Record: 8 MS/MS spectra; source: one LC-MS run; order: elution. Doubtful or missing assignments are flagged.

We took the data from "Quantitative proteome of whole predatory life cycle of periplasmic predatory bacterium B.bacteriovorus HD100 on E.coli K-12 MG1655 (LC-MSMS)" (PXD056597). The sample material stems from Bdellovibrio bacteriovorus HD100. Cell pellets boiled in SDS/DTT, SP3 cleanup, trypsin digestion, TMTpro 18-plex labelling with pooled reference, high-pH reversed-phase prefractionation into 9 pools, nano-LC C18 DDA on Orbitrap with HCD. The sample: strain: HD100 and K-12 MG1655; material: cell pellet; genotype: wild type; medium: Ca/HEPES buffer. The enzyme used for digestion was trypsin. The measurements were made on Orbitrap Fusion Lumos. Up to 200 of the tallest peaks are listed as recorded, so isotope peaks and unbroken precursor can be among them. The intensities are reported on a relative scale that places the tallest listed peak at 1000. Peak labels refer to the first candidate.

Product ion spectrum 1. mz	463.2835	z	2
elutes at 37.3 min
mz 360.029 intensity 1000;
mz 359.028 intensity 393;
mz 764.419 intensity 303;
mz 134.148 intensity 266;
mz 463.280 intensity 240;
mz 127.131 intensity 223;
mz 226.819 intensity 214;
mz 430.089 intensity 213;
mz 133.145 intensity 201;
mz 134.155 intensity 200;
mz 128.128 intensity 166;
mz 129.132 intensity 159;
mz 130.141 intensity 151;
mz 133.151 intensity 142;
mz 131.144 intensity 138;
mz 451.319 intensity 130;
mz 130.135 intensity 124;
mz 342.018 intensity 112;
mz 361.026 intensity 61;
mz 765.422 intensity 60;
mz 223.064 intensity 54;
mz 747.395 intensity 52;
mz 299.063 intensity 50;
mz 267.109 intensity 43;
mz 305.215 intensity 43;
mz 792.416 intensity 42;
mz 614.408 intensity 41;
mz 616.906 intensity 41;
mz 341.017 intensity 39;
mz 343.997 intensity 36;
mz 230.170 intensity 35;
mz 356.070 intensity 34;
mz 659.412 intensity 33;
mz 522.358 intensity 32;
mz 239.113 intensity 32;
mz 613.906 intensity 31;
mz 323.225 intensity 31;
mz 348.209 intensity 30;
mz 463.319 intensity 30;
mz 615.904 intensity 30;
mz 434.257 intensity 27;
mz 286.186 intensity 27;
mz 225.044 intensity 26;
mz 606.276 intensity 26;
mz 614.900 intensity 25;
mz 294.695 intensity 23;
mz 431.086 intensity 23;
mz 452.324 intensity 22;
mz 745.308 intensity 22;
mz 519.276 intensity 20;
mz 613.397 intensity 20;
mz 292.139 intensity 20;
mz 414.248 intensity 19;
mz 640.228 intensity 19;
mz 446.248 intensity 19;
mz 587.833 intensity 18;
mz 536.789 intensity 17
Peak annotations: no assignments
Assignment: none found
Precursor neutral mass: 924.552 Da

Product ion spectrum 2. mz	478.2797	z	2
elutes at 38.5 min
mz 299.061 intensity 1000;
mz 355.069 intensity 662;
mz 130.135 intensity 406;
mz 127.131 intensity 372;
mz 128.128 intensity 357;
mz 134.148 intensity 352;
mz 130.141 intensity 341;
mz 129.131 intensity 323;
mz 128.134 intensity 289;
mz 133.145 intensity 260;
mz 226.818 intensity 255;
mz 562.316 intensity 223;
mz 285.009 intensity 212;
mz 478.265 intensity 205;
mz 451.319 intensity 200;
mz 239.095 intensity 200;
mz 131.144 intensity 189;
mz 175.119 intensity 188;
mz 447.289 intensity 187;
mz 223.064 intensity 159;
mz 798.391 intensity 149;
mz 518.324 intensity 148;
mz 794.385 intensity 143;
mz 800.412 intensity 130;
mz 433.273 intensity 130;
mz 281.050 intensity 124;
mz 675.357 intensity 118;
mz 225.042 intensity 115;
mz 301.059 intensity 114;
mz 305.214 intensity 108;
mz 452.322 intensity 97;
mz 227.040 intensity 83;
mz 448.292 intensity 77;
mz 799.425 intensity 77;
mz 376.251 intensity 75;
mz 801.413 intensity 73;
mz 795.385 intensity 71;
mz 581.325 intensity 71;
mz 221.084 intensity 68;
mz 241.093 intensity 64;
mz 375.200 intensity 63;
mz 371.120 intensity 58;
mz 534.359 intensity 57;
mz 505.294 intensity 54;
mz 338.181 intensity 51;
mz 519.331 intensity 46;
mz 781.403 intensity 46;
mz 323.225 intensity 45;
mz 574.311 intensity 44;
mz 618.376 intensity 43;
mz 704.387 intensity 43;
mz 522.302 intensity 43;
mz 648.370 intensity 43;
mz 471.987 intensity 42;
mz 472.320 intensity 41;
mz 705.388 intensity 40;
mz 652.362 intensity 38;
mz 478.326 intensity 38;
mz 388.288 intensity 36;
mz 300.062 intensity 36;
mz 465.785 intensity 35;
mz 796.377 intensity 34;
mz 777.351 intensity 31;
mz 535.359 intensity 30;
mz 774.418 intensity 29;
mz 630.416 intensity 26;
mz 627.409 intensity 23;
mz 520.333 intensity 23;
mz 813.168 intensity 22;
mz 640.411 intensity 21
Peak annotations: no assignments
Assignment: not identified
Precursor neutral mass: 954.545 Da

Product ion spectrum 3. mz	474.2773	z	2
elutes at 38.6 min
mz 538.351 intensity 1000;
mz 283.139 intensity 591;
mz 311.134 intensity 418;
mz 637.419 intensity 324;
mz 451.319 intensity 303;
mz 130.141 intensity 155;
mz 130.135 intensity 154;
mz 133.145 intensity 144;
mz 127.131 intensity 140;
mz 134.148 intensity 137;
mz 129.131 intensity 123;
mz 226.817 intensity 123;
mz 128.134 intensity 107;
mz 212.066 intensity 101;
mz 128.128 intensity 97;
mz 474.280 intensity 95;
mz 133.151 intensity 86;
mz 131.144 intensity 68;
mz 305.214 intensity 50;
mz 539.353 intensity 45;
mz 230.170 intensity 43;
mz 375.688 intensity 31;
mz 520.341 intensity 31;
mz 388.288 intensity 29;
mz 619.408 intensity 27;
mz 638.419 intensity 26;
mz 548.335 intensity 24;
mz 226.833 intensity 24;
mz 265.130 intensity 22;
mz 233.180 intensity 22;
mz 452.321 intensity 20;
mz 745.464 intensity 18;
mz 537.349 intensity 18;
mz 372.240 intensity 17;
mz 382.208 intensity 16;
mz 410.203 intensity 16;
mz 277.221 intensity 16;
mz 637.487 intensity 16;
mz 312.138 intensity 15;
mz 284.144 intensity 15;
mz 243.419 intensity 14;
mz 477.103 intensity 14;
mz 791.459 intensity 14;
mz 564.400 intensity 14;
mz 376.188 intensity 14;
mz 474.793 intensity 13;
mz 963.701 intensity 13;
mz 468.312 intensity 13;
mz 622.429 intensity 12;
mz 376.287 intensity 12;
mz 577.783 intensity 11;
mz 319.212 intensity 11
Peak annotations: no assignments
Assignment: not identified
Precursor neutral mass: 946.540 Da

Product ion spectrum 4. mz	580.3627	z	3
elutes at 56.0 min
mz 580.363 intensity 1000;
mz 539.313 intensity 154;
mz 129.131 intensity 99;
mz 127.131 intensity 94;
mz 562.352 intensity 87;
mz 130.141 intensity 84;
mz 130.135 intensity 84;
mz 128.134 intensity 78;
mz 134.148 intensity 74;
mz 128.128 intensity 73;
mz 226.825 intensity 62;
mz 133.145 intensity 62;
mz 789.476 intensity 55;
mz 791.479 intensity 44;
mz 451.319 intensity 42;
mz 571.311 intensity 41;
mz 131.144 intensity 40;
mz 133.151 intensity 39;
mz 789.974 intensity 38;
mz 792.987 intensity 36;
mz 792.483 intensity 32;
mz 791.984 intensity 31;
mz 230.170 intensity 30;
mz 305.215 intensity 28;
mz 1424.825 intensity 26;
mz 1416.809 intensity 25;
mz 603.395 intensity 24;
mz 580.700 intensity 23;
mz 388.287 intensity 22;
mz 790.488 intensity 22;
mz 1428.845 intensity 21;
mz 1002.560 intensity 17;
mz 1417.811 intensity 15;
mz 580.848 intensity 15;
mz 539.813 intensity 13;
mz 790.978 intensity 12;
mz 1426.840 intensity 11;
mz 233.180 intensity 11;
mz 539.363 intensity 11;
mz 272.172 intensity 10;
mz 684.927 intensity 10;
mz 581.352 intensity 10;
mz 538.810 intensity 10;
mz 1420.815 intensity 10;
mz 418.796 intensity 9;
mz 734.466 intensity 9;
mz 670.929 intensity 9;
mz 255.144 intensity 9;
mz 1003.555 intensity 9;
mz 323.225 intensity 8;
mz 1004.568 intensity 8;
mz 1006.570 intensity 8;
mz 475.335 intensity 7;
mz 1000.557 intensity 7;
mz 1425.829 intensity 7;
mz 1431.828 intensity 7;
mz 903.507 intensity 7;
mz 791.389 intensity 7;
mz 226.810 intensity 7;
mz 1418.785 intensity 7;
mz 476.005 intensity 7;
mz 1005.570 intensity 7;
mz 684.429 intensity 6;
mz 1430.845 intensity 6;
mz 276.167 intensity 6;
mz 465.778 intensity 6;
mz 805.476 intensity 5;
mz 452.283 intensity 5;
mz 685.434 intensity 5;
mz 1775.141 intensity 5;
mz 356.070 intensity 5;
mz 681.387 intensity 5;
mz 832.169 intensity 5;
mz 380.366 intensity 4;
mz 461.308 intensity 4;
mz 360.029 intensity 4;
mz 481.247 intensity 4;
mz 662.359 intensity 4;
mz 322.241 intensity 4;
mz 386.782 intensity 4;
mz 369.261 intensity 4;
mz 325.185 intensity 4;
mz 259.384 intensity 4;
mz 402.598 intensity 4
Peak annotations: 272.17 y2 +PR, 662.36 y5 +QYV, 903.51 y7 +IQ, 1002.56 y8 +V, 369.26 b1++ +(tmtpro)-K(tmtpro), 418.80 b2++ +V, 475.34 b3++ +I, 539.36 b4++ +Q, 603.40 b5++ +Q, 684.93 b6++ +Y, 734.47 b7++ +V, 255.14 y2-NH3, 580.36 precursor+++, 305.22 cleaved tag, 127.13 reporter, 128.13 reporter, 128.13 reporter, 129.13 reporter, 130.14 reporter, 130.14 reporter, 131.14 reporter, 133.15 reporter, 133.15 reporter, 134.15 reporter, 580.70 precursor+++ isotope, 685.43 b6++ isotope, 1003.56 y8 isotope
Assignment: (tmtpro)-K(tmtpro)VIQQYVPR [moderate]
Precursor neutral mass: 1738.066 Da

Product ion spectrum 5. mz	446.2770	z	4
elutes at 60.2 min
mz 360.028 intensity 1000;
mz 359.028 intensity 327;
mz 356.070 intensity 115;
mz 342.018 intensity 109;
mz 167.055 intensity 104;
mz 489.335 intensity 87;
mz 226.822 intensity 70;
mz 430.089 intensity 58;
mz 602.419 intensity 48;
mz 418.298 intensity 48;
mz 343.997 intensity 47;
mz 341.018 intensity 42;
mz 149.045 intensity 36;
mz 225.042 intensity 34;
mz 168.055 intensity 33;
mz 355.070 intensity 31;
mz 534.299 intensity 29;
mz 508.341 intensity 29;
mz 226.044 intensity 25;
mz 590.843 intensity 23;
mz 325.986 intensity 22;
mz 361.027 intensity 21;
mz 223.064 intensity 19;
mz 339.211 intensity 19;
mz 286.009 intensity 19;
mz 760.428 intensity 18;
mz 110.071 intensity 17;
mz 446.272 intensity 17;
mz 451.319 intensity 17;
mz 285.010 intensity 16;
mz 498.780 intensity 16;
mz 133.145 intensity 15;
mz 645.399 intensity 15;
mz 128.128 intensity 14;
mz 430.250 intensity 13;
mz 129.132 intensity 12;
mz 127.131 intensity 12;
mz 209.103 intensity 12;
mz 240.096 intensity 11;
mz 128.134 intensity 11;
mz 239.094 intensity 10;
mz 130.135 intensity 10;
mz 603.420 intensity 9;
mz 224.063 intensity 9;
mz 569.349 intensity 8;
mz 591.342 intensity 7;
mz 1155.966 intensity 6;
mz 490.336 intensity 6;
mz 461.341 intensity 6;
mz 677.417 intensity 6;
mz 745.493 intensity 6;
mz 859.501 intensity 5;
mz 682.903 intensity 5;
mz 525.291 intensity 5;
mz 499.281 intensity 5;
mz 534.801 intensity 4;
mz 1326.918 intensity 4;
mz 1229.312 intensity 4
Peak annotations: 451.32 y1 +K(tmtpro), 534.30 y7++, 590.84 y8++ +L, 682.90 y10++ +AI, 418.30 b1 +(tmtpro)-I, 489.34 b2 +A, 602.42 b3 +I, 525.29 y7-H2O++, 461.34 a2, 127.13 reporter, 128.13 reporter, 128.13 reporter, 129.13 reporter, 130.14 reporter, 133.15 reporter, 490.34 b2 isotope, 534.80 y7++ isotope, 591.34 y8++ isotope, 603.42 b3 isotope
Assignment: (tmtpro)-IAILESAISEK(tmtpro) [moderate]
Precursor neutral mass: 1781.079 Da

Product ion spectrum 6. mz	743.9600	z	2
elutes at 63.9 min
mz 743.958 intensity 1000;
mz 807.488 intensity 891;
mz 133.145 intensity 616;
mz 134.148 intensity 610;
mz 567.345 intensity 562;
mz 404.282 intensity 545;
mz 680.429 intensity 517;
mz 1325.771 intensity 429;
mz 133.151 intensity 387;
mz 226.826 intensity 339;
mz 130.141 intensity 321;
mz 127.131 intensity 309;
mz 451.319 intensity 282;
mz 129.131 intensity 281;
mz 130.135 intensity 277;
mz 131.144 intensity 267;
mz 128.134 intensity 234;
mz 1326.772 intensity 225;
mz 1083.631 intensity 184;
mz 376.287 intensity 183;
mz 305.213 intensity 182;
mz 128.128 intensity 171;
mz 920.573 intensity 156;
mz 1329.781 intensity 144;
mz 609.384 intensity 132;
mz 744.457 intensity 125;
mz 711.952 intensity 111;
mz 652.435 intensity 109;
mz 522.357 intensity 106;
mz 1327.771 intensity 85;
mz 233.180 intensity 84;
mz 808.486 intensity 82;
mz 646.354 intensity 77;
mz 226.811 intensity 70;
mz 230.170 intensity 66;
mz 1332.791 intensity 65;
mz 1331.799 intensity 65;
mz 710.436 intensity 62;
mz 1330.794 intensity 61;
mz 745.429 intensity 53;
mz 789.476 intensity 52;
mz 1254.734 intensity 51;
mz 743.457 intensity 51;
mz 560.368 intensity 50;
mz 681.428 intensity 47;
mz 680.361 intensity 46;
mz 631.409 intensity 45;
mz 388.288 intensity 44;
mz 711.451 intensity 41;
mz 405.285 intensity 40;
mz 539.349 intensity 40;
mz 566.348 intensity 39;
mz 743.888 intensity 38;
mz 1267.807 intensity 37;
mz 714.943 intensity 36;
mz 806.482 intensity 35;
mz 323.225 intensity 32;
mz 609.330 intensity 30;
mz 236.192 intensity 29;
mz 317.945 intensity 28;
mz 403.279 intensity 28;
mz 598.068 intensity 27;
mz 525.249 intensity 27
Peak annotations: 451.32 y1 +K(tmtpro), 522.36 y2 +A, 609.38 y3 +S, 710.44 y4 +T, 807.49 y5 +P, 920.57 y6 +L, 1083.63 y7 +Y, 404.28 b1 +(tmtpro)-V, 567.35 b2 +Y, 680.43 b3 +L, 789.48 y5-H2O, 376.29 a1, 539.35 a2, 652.44 a3, 743.96 precursor++, 305.21 cleaved tag, 127.13 reporter, 128.13 reporter, 128.13 reporter, 129.13 reporter, 130.14 reporter, 130.14 reporter, 131.14 reporter, 133.15 reporter, 133.15 reporter, 134.15 reporter, 405.29 b1 isotope, 681.43 b3 isotope, 744.46 precursor++ isotope, 808.49 y5 isotope
Assignment: (tmtpro)-VYLPTSAK(tmtpro) [very high]
Monoisotopic mass: 1485.9052 Da
Matched intensity: 77%
Cleavages seen: 7 of 7
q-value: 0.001
From protein: NlpC/P60 domain-containing protein (Bd2062, Q6MLE9)
Position in protein: 430-437
Organism: Bdellovibrio bacteriovorus
Precursor neutral mass: 1485.905 Da
Order not shown by the fragments: none

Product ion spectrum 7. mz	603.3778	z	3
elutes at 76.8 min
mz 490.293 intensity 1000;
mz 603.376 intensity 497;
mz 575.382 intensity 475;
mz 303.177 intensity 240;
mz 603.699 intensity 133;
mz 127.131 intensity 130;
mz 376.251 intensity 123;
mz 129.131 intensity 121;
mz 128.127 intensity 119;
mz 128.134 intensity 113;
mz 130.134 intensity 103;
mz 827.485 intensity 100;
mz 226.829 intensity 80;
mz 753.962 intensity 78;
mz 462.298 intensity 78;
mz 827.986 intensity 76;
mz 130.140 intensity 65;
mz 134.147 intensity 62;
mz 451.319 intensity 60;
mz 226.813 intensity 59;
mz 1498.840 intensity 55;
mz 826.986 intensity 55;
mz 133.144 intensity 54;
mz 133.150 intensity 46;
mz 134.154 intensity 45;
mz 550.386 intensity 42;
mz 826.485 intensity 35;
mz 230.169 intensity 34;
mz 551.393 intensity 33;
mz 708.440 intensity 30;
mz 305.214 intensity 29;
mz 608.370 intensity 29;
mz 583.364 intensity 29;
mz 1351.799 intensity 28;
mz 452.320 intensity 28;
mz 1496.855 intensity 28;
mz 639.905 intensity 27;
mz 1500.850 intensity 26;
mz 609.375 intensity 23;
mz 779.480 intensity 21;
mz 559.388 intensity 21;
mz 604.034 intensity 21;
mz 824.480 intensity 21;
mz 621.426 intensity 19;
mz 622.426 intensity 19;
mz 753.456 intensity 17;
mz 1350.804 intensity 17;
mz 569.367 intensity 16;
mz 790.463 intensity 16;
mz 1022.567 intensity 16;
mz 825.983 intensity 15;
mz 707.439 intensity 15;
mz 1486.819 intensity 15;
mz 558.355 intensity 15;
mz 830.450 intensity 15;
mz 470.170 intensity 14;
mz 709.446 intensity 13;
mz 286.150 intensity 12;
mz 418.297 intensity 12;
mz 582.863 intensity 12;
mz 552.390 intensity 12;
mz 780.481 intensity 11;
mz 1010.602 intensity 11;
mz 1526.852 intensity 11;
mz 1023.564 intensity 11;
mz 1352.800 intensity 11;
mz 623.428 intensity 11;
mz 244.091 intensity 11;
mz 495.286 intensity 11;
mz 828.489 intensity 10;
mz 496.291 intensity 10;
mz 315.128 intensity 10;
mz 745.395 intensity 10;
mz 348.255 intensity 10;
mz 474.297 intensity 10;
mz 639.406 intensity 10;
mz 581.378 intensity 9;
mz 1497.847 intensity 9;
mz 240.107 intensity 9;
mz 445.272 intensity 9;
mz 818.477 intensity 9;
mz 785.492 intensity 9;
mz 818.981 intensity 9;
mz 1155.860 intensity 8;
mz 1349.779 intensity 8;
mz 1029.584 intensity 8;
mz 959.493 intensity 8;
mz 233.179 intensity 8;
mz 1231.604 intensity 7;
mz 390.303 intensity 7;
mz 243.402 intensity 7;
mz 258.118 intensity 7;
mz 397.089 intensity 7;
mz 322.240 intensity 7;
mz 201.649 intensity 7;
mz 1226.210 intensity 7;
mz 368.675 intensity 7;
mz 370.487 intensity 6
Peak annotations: no assignments
Assignment: unknown
Precursor neutral mass: 1807.112 Da

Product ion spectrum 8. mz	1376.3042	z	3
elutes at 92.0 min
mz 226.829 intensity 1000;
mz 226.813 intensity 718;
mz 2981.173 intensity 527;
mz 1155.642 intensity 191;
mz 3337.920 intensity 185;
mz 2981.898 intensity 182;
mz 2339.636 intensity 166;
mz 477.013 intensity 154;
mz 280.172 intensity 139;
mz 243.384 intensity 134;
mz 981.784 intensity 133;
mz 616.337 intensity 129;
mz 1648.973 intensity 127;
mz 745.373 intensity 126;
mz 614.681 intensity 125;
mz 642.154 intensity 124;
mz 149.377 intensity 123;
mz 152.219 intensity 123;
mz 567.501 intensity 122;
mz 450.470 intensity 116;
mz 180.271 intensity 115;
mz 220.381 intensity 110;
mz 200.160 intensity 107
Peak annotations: no assignments
Assignment: unassigned
Precursor neutral mass: 4125.891 Da